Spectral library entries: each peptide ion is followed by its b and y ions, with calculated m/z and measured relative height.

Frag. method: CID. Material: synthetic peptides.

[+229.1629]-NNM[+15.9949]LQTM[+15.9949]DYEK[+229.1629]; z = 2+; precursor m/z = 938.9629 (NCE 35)
  376.276 17% (y1)
  668.382 100% (y3)
  930.444 17% (y5)
  1209.544 50% (b8)

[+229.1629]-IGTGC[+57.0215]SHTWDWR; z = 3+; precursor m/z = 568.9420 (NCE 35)
  343.254 1% (b1)
  361.198 51% (y2)
  471.737 3% (b7++)
  522.261 9% (b8++)
  558.345 1% (b4)
  615.300 1% (b9++)
  662.305 3% (y4)
  672.814 100% (b10++)
  718.376 2% (b5)
  763.352 4% (y5)
  765.854 3% (b11++)
  805.408 3% (b6)
  942.466 1% (b7)

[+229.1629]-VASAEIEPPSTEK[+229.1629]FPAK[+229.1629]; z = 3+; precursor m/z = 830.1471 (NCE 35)
  329.239 7% (b1)
  376.276 7% (y1)
  400.276 5% (b2)
  447.313 2% (y2)
  487.308 6% (b3)
  524.850 12% (y5++)
  544.366 23% (y3)
  558.345 6% (b4)
  589.371 2% (y6++)
  639.895 4% (y7++)
  683.411 4% (y8++)
  687.387 21% (b5)
  691.434 12% (y4)
  731.937 8% (y9++)
  780.464 100% (y10++)
  800.472 16% (b6)
  844.985 9% (y11++)
  899.504 10% (b13++)
  901.527 12% (y12++)
  929.514 65% (b7)
  966.048 6% (y13++)
  973.038 28% (b14++)
  1001.567 4% (y14++)
  1026.567 1% (b8)
  1045.083 7% (y15++)
  1048.692 3% (y5)
  1057.083 6% (b16++)
  1080.601 21% (y16++)
  1177.734 2% (y6)
  1278.782 1% (y7)
  1365.814 2% (y8)
  1440.742 3% (b12)
  1462.867 3% (y9)
  1559.920 8% (y10)

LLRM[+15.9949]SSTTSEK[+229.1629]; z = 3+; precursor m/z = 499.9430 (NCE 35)
  296.679 25% (y3++)
  309.176 5% (b5++)
  347.203 25% (y4++)
  376.276 100% (y1)
  397.727 15% (y5++)
  403.215 15% (b7++)
  441.243 5% (y6++)
  453.739 30% (b8++)
  484.759 10% (y7++)
  505.318 45% (y2)
  530.312 5% (b4)
  561.777 50% (b10++)
  592.350 95% (y3)
  617.344 5% (b5)
  636.327 20% (y9++)
  692.869 5% (y10++)
  693.398 20% (y4)
  704.376 10% (b6)
  805.424 30% (b7)
  906.471 15% (b8)